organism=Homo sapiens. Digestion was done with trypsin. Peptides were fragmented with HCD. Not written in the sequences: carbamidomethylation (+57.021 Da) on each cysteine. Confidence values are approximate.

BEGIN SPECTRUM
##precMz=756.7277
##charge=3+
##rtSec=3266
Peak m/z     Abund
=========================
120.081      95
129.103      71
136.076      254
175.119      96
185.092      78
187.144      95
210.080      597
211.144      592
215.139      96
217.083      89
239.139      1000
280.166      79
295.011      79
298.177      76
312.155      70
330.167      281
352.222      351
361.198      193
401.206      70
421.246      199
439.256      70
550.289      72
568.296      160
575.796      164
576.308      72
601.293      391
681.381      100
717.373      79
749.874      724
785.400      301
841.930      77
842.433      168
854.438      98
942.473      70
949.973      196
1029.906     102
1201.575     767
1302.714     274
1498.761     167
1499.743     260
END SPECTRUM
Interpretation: (+42.01)-TILSELAPSLPSYHNLEWR
Est. probability: 0.99
Competing matches: nothing close
Modifications: acetylation on the N-terminus; Elemental formula: C104H158N26O31; Calculated mass: 2267.1586 Da; Cleavages seen: 9 of 18; Protein match: COMM domain-containing protein 2 (COMMD2, Q86X83); Stretches of unproven order: T1-L3, S4-E5, P8-L10, P11-Y13, N15-E17
What each peak is: {"136.076": "immonium Y", "175.119": "y1", "185.092": "internal-PS", "211.144": "internal-LP", "217.083": "internal-SE", "239.139": "b2-H2O", "280.166": "internal-PSL-H2O", "298.177": "internal-PSL", "312.155": "internal-LSE-H2O", "330.167": "internal-LSE", "352.222": "b3-H2O", "361.198": "y2", "401.206": "internal-SELA", "439.256": "b4-H2O", "568.296": "b5-H2O", "601.293": "y9++", "681.381": "b6-H2O", "717.373": "y5", "749.874": "y12++", "785.400": "y13++", "841.930": "y14++", "854.438": "y6", "949.973": "y16++", "1201.575": "y9", "1498.761": "y12"}